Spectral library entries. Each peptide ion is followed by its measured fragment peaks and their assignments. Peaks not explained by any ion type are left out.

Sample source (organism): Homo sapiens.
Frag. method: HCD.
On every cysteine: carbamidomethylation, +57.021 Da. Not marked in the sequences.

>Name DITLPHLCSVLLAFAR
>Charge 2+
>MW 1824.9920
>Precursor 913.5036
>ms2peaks
175.120 (4%) [y1]
201.123 (13%) [a2]
213.160 (4%) [int. VL]
229.119 (17%) [b2]
235.119 (37%) [int. PH]
312.154 (39%) [b3-H2O]
330.165 (40%) [b3]
425.241 (14%) [b4-H2O]
464.264 (5%) [y4]
643.855 (21%) [y11^2]
677.354 (5%) [b6]
683.374 (4%) [y12-H2O^2]
692.381 (85%) [y12^2]
748.923 (10%) [y13^2]
799.451 (4%) [y14^2]
855.981 (3%) [y15^2]
876.534 (12%) [y8]
904.508 (4%) [precursor-H2O^2]
904.985 (3%) [precursor-NH3^2]
1036.558 (42%) [y9]
1149.650 (42%) [y10]
1286.714 (16%) [y11]
1383.759 (100%) [y12]
1496.848 (3%) [y13]
$$$$
ID confidence: 99%

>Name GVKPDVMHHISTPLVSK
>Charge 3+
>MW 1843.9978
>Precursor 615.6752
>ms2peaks
110.072 (11%) [H immonium]
129.103 (100%) [a2]
130.087 (8%) [y1-NH3]
147.113 (7%) [y1]
157.098 (7%) [b2]
216.135 (5%) [y2-H2O]
234.146 (23%) [y2]
312.157 (6%) [int. PDV]
333.214 (7%) [y3]
491.292 (13%) [y9^2]
501.254 (7%) [b9^2]
543.352 (9%) [y5]
559.824 (5%) [y10^2]
563.644 (14%) [y15^3]
580.254 (7%) [int. PDVMH]
674.877 (8%) [y12^2]
717.316 (6%) [int. PDVMHH]
731.434 (19%) [y7]
756.906 (6%) [b14^2]
757.411 (6%) [b14^2 M+1]
771.909 (5%) [y14-H2O^2]
780.916 (75%) [y14^2]
844.964 (7%) [y15^2]
864.443 (12%) [b8]
981.579 (9%) [y9]
$$$$
ID confidence: 99%